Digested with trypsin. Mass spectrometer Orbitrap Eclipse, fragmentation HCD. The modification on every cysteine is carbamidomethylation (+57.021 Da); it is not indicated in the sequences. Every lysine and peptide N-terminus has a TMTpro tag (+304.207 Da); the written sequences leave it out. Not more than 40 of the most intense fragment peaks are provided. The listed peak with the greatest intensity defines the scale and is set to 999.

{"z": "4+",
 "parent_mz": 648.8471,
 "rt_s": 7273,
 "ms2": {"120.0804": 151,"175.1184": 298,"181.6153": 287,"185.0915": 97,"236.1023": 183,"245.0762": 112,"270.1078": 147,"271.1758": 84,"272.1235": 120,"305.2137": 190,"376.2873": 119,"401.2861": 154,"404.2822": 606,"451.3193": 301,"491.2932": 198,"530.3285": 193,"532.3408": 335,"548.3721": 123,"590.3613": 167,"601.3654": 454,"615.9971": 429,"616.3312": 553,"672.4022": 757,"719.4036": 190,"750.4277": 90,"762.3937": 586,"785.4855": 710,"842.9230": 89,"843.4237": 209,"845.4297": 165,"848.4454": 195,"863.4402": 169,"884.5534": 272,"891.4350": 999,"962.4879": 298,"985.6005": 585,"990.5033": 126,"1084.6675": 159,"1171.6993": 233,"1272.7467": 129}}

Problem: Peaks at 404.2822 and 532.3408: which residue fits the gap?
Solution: Gap of 128.0586 observed, consistent with residue mass 128.0586 for glutamine (Q).

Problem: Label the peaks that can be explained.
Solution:
m/z 175.1184: y1
m/z 245.0762: internal-DE
m/z 271.1758: y2-NH3
m/z 272.1235: internal-VGD
m/z 305.2137: whole tag
m/z 376.2873: a1
m/z 401.2861: y3
m/z 404.2822: b1
m/z 530.3285: y4
m/z 532.3408: b2
m/z 601.3654: y5
m/z 672.4022: y6
m/z 762.3937: b4
m/z 785.4855: y7
m/z 863.4402: a5
m/z 884.5534: y8
m/z 891.4350: b5
m/z 985.6005: y9
m/z 990.5033: b6
m/z 1084.6675: y10
m/z 1171.6993: y11
m/z 1272.7467: y12

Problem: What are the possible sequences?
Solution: VQDDEVGDGTTSVTVLAAELLR
Match probability: 99%

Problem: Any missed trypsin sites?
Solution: Missed sites: 0.

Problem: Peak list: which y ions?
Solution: y1, y3, y4, y5, y6, y7, y8, y9, y10, y11 and y12.

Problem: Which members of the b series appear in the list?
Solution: b1, b2, b4, b5 and b6.

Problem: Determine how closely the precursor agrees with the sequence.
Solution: The calculated m/z comes out at 648.8476, for an error of -0.8 ppm.